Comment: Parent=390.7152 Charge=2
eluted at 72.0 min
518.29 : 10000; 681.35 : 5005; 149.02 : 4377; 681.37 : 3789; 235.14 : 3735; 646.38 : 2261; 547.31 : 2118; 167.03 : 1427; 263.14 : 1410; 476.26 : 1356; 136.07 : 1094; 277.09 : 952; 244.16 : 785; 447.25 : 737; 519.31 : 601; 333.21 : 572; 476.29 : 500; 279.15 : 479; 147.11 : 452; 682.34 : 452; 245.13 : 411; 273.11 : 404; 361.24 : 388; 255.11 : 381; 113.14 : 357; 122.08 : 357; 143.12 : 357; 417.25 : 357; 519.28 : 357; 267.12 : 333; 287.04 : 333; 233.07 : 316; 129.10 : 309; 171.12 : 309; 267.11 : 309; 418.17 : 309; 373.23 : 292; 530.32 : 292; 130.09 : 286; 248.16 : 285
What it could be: {"VYANSVK": "99%"}
Theoretical neutral mass: 779.4178 Da; Precursor error: -2.4 ppm; Share of listed intensity explained: 49%; Bond coverage: 5 of 6; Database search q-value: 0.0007
Marked peaks: y1 = 147.11, y3 = 333.21, y4 = 447.25, y5 = 518.29, y6 = 681.35, b2 = 263.14, y1-NH3 = 130.09, b2-H2O = 245.13, a2 = 235.14, Y immonium = 136.07

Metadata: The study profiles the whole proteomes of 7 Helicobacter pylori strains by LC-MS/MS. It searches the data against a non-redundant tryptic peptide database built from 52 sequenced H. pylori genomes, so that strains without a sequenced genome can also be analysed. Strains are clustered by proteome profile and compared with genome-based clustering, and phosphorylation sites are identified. Proteins were proteolysed with trypsin.